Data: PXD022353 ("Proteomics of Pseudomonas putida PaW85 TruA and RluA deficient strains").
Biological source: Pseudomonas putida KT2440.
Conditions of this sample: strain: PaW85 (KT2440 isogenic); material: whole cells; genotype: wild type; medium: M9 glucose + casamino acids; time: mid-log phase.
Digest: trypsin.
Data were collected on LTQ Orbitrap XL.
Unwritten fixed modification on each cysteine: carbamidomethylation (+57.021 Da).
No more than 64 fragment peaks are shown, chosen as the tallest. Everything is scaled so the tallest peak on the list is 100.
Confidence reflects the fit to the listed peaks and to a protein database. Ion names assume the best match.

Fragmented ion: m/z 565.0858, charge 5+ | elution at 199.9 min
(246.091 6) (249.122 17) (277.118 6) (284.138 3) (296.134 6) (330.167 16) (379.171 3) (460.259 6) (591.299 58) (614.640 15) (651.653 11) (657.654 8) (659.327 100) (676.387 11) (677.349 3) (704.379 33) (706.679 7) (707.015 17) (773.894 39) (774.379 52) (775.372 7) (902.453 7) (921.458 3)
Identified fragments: y5 659.327, y5²⁺ 330.167, y7 +KD 902.453, y12²⁺ 773.894, y15²⁺ +TGH 921.458, y15³⁺ 614.640, y16³⁺ +E 657.654, y17³⁺ +F 706.679, b4 460.259, b5 +M 591.299, b6 +L 704.379, y6-NH3²⁺ 379.171, a6 676.387, internal TF 249.122, internal FE 277.118, internal PW 284.138, internal TGH 296.134, y17³⁺ isotope 707.015
Peptide: KMLSMLFETGHPWLTFKDPCNLR (confidence 0.90)
Modified residues: only the fixed ones
Calculated monoisotopic mass: 2820.3914 Da
Intensity explained: 82%
Bond coverage: 8 of 22
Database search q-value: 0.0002
From protein: Ribonucleoside-diphosphate reductase (nrdA, Q88NM8)
Organism: Pseudomonas putida
Observed mass: 2820.393 Da
Stretches of unproven order: K1-S4, T9-H11, P12-F16, K17-D18, P19-R23